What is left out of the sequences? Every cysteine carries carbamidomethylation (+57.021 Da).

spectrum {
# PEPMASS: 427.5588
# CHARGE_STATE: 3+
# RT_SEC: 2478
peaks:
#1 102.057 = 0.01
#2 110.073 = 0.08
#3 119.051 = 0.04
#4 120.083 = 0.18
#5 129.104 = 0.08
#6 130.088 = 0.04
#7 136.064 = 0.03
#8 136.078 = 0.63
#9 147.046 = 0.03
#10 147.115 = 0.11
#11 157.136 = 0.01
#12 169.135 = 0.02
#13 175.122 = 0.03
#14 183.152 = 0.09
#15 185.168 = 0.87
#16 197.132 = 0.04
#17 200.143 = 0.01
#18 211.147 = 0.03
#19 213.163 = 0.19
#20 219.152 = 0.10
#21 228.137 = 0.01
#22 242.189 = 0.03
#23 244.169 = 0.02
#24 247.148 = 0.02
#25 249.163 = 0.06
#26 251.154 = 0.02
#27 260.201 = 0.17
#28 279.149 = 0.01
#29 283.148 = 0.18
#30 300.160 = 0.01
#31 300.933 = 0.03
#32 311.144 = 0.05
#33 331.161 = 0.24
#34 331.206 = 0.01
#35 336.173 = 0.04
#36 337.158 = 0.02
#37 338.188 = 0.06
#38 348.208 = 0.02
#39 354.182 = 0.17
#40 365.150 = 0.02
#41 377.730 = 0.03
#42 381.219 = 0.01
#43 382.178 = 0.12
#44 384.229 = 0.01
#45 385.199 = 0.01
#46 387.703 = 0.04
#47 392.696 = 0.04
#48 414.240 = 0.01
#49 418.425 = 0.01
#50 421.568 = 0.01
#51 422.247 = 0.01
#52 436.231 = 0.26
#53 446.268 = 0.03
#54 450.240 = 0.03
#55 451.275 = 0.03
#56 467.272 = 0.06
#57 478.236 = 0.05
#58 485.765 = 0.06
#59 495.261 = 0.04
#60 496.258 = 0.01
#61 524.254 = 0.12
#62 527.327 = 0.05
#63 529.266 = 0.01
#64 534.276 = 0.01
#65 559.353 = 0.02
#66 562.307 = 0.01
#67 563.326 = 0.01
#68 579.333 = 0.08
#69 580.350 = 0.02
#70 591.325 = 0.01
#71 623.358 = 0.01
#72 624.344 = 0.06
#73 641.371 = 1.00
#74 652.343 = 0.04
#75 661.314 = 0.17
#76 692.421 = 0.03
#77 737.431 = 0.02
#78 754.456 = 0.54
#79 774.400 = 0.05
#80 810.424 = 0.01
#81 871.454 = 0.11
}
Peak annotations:
102.06	Imm-E
110.07	Imm-H
120.08	Imm-F
136.08	Imm-Y
175.12	y1
283.15	a2
311.14	b2
331.16	y5²⁺
338.19	y2
348.21	int(PIH)
387.70	y6²⁺
436.23	y7²⁺
485.77	y8²⁺
524.25	y4
534.28	int(PIHGE)
661.31	y5
774.40	y6
871.45	y7
Rank 1: YFVPIHGEYR
Est. probability: 99%
Mods: none | Elemental formula: C62H85N15O15 | Calculated monoisotopic mass: 1279.6350 Da | Intensity explained: 32% | Backbone bonds with an ion: 7 of 9 | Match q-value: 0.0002 | Source protein: Ribonuclease J (rnjB, A0A1D2KR52) | Measured neutral mass: 1279.655 Da

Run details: Experimental condition: material: bacterial cells; medium: meat simulation medium; time: exponential growth phase. Cleaved with trypsin. MS2 spectra: HCD, acquired on Q Exactive HF-X.